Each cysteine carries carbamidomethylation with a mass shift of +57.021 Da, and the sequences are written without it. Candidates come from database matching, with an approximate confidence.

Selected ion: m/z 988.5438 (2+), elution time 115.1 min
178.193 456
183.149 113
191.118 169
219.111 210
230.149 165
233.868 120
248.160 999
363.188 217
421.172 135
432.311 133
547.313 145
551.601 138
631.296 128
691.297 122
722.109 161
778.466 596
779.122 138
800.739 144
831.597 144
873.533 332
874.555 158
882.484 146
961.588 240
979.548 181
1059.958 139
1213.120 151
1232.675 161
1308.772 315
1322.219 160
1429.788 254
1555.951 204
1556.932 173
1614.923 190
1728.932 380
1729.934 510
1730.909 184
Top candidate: FASDPILYRPVAVALDTK, probability 90%
PTMs: none
Molecular formula: C92H146N22O26
Theoretical neutral mass: 1975.0779 Da
Mass error: -2.4 ppm
Explained intensity: 48%
Protein's organism: Homo sapiens
Measured neutral mass: 1975.073 Da
Order taken from the database: F1-A2, S3-D4, P5-V13, A14-L15, T17-K18
Fragment ions: 191.118 is a2+, 219.111 is b2+, 230.149 is y2-H2O+, 248.160 is y2+, 363.188 is y3+, 421.172 is b4+, 547.313 is y5+, 778.466 is y14++, 979.548 is precursor-H2O++, 1429.788 is b13+, 1728.932 is b16+, 1729.934 is b16+ isotope

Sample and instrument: organism=Homo sapiens. Sample conditions: material: retinal pigment epithelium, organelle-enriched fraction; clinical group: early AMD (Minnesota Grading System stage 2). Proteolysis was carried out with trypsin. Acquired on Orbitrap Fusion Lumos.